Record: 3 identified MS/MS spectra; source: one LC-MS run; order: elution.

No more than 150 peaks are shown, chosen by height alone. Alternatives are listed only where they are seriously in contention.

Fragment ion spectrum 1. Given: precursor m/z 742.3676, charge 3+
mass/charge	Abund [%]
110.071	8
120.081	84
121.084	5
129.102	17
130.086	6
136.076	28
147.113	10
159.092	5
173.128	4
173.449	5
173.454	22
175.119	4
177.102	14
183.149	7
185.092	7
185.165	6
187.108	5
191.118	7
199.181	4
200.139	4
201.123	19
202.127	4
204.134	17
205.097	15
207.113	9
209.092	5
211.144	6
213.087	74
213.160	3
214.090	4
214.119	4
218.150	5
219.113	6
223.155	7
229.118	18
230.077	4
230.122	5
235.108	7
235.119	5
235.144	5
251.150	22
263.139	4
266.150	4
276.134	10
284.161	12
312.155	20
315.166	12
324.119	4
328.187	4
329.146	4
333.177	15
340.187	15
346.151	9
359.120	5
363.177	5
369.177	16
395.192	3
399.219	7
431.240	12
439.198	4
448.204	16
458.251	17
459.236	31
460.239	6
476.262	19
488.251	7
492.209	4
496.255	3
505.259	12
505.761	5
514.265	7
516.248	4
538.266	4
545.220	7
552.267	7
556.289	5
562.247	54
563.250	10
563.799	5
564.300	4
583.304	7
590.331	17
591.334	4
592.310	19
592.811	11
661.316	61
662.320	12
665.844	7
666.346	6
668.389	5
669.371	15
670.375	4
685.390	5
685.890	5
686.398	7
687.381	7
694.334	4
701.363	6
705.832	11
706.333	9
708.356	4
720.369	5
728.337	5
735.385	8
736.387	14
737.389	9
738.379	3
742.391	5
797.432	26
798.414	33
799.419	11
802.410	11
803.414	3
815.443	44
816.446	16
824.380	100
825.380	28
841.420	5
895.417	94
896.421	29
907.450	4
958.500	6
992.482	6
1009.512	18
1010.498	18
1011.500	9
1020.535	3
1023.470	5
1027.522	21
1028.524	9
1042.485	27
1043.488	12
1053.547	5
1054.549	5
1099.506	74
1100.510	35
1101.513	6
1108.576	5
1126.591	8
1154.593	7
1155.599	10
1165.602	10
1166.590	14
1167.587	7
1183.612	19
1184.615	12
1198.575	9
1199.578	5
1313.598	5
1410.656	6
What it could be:
#1 QPHLPLEPDVGFAYVNDEGK [99%]
Interpreted peaks: 110.071 [Imm-H], 120.081 [Imm-F], 121.084 [Imm-F+i], 129.102 [y(1)-18], 130.086 [y(1)-17], 136.076 [Imm-Y], 147.113 [y(1)], 177.102 [int GF-28], 183.149 [int LP-28], 185.092 [int PD-28], 187.108 [y(2)-17], 191.118 [int FA-28], 204.134 [y(2)], 205.097 [int GF], 207.113 [int AY-28], 209.092 [b(2)-17], 211.144 [int LP], 213.087 [int PD], 214.090 [int PD+i], 214.119 [int VN], 219.113 [int FA], 223.155 [int HL-28], 230.077 [int ND], 235.108 [int AY], 235.119 [int PH], 235.144 [int YV-28], 251.150 [int HL], 263.139 [int YV], 276.134 [int GFA], 312.155 [int PDV], 315.166 [y(3)-18], 329.146 [int VND], 333.177 [y(3)], 340.187 [int PLE], 346.151 [b(3)-17], 359.120 [int NDE], 363.177 [b(3)], 369.177 [int PDVG], 399.219 [b(7)-18^2], 439.198 [int GFAY], 448.204 [y(4)], 458.251 [b(4)-18], 459.236 [b(4)-17], 460.239 [b(4)-17+i], 476.262 [b(4)], 492.209 [int YVND], 505.259 [b(9)-18^2], 505.761 [b(9)-18^2+i], 514.265 [b(9)^2], 516.248 [int PDVGF], 545.220 [y(5)-17], 552.267 [int PLEPD], 556.289 [b(5)-17], 562.247 [y(5)], 563.250 [y(5)+i], 563.799 [b(10)^2], 564.300 [b(10)^2+i], 583.304 [b(11)-18^2], 592.310 [b(11)^2], 592.811 [b(11)^2+i], 661.316 [y(6)], 662.320 [y(6)+i], 665.844 [b(12)^2], 666.346 [b(12)^2+i], 668.389 [b(6)-18], 669.371 [b(6)-17], 670.375 [b(6)-17+i], 686.398 [b(6)], 687.381 [int PHLPLE], 701.363 [b(13)^2], 705.832 [y(13)^2], 706.333 [y(13)^2+i], 797.432 [b(7)-18], 798.414 [b(7)-17], 799.419 [b(7)-17+i], 815.443 [b(7)], 816.446 [b(7)+i], 824.380 [y(7)], 825.380 [y(7)+i], 895.417 [y(8)], 896.421 [y(8)+i], 1009.512 [b(9)-18], 1010.498 [b(9)-17], 1011.500 [b(9)-17+i], 1027.522 [b(9)], 1028.524 [b(9)+i], 1042.485 [y(9)], 1043.488 [y(9)+i], 1099.506 [y(10)], 1100.510 [y(10)+i], 1101.513 [y(10)+2i], 1108.576 [b(10)-18], 1126.591 [b(10)], 1165.602 [b(11)-18], 1166.590 [b(11)-17], 1167.587 [b(11)-17+i], 1183.612 [b(11)], 1184.615 [b(11)+i], 1198.575 [y(11)], 1199.578 [y(11)+i], 1313.598 [y(12)], 1410.656 [y(13)]

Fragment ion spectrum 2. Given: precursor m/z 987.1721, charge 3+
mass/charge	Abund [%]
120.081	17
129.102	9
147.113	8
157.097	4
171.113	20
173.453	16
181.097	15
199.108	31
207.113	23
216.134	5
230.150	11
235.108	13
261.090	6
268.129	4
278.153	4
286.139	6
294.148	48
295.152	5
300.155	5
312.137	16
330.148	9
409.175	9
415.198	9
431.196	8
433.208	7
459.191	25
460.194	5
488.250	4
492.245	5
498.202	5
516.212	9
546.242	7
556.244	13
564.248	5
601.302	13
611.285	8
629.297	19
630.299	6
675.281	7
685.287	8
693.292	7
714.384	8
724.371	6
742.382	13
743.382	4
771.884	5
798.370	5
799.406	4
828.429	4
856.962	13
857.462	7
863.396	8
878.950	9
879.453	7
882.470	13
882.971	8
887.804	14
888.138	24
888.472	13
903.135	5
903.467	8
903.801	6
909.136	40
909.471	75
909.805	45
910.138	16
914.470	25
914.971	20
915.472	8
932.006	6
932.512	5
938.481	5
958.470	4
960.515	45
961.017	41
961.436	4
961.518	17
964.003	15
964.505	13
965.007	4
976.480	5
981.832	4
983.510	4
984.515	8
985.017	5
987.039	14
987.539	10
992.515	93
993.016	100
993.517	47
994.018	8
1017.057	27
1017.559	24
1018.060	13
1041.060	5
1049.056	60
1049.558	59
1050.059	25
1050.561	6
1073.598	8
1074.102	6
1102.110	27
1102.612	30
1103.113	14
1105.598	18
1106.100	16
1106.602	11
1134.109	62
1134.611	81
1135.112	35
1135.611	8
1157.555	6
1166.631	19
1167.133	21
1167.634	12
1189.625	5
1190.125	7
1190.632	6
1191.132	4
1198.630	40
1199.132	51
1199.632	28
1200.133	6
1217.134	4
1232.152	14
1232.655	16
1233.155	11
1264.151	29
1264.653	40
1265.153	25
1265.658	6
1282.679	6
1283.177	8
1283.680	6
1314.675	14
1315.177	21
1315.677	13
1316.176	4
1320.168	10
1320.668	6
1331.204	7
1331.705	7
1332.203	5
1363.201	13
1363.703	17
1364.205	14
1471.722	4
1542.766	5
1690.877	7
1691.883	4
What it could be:
#1 FSPTMEGLLGVATLATGRPVYLEFDM[Oxidation]K [99%]
Interpreted peaks: 120.081 [Imm-F], 129.102 [y(1)-18], 147.113 [y(1)], 157.097 [int GV], 171.113 [int GL], 181.097 [int PT-18], 199.108 [int PT], 207.113 [a(2)], 230.150 [y(2)-64], 235.108 [b(2)], 261.090 [int ME], 268.129 [int SPT-18], 286.139 [int SPT], 294.148 [y(2)], 295.152 [y(2)+i], 300.155 [int EGL], 312.137 [int PTM-18], 330.148 [int PTM], 409.175 [y(3)], 415.198 [b(4)-18], 431.196 [int MEGL], 433.208 [b(4)], 459.191 [int PTME], 460.194 [int PTME+i], 492.245 [y(4)-64], 516.212 [int PTMEG], 546.242 [b(5)-18], 556.244 [y(4)], 564.248 [b(5)], 629.297 [int PTMEGL], 630.299 [int PTMEGL+i], 675.281 [b(6)-18], 685.287 [y(5)], 693.292 [b(6)], 771.884 [y(13)^2], 798.370 [y(6)], 828.429 [y(14)^2], 863.396 [b(8)], 878.950 [y(15)^2], 879.453 [y(15)^2+i], 882.470 [y(16)-64^2], 882.971 [y(16)-64^2+i], 909.136 [y(25)^3], 909.471 [y(25)^3+i], 909.805 [y(25)^3+2i], 910.138 [y(25)^3+3i], 914.470 [y(16)^2], 914.971 [y(16)^2+i], 915.472 [y(16)^2+2i], 932.006 [y(17)-64^2], 932.512 [y(17)-64^2+i], 958.470 [b(9)-18], 960.515 [y(18)-64^2], 961.017 [y(18)-64^2+i], 961.436 [y(7)], 961.518 [y(18)-64^2+2i], 964.003 [y(17)^2], 964.505 [y(17)^2+i], 965.007 [y(17)^2+2i], 976.480 [b(9)], 983.510 [y(18)-18^2], 992.515 [y(18)^2], 993.016 [y(18)^2+i], 993.517 [y(18)^2+2i], 994.018 [y(18)^2+3i], 1017.057 [y(19)-64^2], 1017.559 [y(19)-64^2+i], 1018.060 [y(19)-64^2+2i], 1049.056 [y(19)^2], 1049.558 [y(19)^2+i], 1050.059 [y(19)^2+2i], 1050.561 [y(19)^2+3i], 1073.598 [y(20)-64^2], 1074.102 [y(20)-64^2+i], 1102.110 [y(21)-64^2], 1102.612 [y(21)-64^2+i], 1103.113 [y(21)-64^2+2i], 1105.598 [y(20)^2], 1106.100 [y(20)^2+i], 1106.602 [y(20)^2+2i], 1134.109 [y(21)^2], 1134.611 [y(21)^2+i], 1135.112 [y(21)^2+2i], 1135.611 [y(21)^2+3i], 1157.555 [y(9)], 1166.631 [y(22)-64^2], 1167.133 [y(22)-64^2+i], 1167.634 [y(22)-64^2+2i], 1189.625 [y(22)-18^2], 1190.125 [y(22)-18^2+i], 1190.632 [y(22)-18^2+2i], 1191.132 [y(22)-18^2+3i], 1198.630 [y(22)^2], 1199.132 [y(22)^2+i], 1199.632 [y(22)^2+2i], 1200.133 [y(22)^2+3i], 1232.152 [y(23)-64^2], 1232.655 [y(23)-64^2+i], 1233.155 [y(23)-64^2+2i], 1264.151 [y(23)^2], 1264.653 [y(23)^2+i], 1265.153 [y(23)^2+2i], 1265.658 [y(23)^2+3i], 1282.679 [y(24)-64^2], 1283.177 [y(24)-64^2+i], 1283.680 [y(24)-64^2+2i], 1314.675 [y(24)^2], 1315.177 [y(24)^2+i], 1315.677 [y(24)^2+2i], 1316.176 [y(24)^2+3i], 1331.204 [y(25)-64^2], 1331.705 [y(25)-64^2+i], 1332.203 [y(25)-64^2+2i], 1363.201 [y(25)^2], 1363.703 [y(25)^2+i], 1364.205 [y(25)^2+2i], 1471.722 [y(12)], 1542.766 [y(13)]

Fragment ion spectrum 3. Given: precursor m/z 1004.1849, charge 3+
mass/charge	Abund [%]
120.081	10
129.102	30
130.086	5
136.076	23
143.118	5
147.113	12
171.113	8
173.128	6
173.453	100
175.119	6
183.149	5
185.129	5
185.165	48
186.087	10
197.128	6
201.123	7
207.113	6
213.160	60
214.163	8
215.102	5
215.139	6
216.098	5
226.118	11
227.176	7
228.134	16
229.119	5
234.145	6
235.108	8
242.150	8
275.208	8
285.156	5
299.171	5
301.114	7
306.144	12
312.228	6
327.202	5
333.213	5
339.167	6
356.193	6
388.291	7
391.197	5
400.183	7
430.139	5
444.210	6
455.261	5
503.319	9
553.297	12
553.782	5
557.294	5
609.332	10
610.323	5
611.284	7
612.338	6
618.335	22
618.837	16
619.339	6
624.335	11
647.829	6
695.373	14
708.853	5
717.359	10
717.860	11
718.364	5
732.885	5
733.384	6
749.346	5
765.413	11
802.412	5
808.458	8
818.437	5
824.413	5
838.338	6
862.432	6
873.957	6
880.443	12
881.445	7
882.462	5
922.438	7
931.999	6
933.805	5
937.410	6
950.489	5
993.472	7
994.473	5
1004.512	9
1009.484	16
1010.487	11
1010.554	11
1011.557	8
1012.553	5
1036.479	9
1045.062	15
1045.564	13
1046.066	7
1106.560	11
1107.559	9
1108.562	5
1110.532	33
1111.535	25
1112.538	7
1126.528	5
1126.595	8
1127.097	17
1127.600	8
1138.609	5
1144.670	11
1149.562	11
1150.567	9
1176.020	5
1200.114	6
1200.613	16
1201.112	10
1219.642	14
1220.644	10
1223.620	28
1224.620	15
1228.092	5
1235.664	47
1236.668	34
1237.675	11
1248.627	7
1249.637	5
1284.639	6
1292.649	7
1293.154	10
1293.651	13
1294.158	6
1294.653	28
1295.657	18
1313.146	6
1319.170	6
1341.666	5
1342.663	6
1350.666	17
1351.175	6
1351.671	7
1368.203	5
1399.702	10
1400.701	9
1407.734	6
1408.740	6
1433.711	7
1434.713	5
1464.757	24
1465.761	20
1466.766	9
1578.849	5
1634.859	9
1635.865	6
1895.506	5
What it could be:
#1 LVVDGQM[Oxidation]YGGLVQGIGLALTEDFDDLKK [99%]
Interpreted peaks: 120.081 [Imm-F], 129.102 [y(1)-18], 130.086 [y(1)-17], 136.076 [Imm-Y], 143.118 [int GL-28], 147.113 [y(1)], 171.113 [int GL], 185.129 [int LA], 185.165 [a(2)], 186.087 [int GQ], 197.128 [int LT-18], 201.123 [int DL-28], 213.160 [b(2)], 214.163 [b(2)+i], 215.102 [int VD], 215.139 [int LT], 228.134 [int VQ], 229.119 [int DL], 242.150 [int GLA], 275.208 [y(2)], 285.156 [int VQG], 299.171 [int QGI], 301.114 [int DGQ], 312.228 [b(3)], 327.202 [int GGLV], 356.193 [int QGIG], 388.291 [y(3)], 391.197 [int YGGL], 400.183 [int VDGQ], 503.319 [y(4)], 612.338 [b(6)], 647.829 [y(11)^2], 695.373 [y(12)-18^2], 732.885 [y(13)^2], 733.384 [y(13)^2+i], 765.413 [y(6)], 862.432 [y(7)-18], 880.443 [y(7)], 881.445 [y(7)+i], 922.438 [b(8)], 1009.484 [y(8)], 1010.487 [y(8)+i], 1036.479 [b(10)], 1045.062 [y(20)^2], 1045.564 [y(20)^2+i], 1046.066 [y(20)^2+2i], 1110.532 [y(9)], 1111.535 [y(9)+i], 1112.538 [y(9)+2i], 1126.595 [y(21)^2], 1127.097 [y(21)^2+i], 1127.600 [y(21)^2+2i], 1149.562 [b(11)], 1150.567 [b(11)+i], 1200.114 [y(22)^2], 1200.613 [y(22)^2+i], 1201.112 [y(22)^2+2i], 1223.620 [y(10)], 1224.620 [y(10)+i], 1248.627 [b(12)], 1249.637 [b(12)+i], 1292.649 [y(24)^2], 1293.154 [y(24)^2+i], 1293.651 [y(24)^2+2i], 1294.158 [y(24)^2+3i], 1294.653 [y(11)], 1295.657 [y(11)+i], 1341.666 [y(25)-17^2], 1399.702 [y(26)^2], 1407.734 [y(12)], 1408.740 [y(12)+i], 1433.711 [b(14)], 1434.713 [b(14)+i], 1464.757 [y(13)], 1465.761 [y(13)+i], 1466.766 [y(13)+2i], 1634.859 [y(15)], 1635.865 [y(15)+i]

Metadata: Species in the dataset: Sulfurospirillum multivorans and Sulfurospirillum cavolei NBRC 109482. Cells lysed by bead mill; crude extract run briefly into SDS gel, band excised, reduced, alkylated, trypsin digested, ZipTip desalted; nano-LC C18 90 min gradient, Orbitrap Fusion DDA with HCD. Experimental condition: material: cells; extract: crude extract, short SDS gel cleanup. The proteins were cleaved with trypsin. These are HCD spectra acquired on Orbitrap Fusion.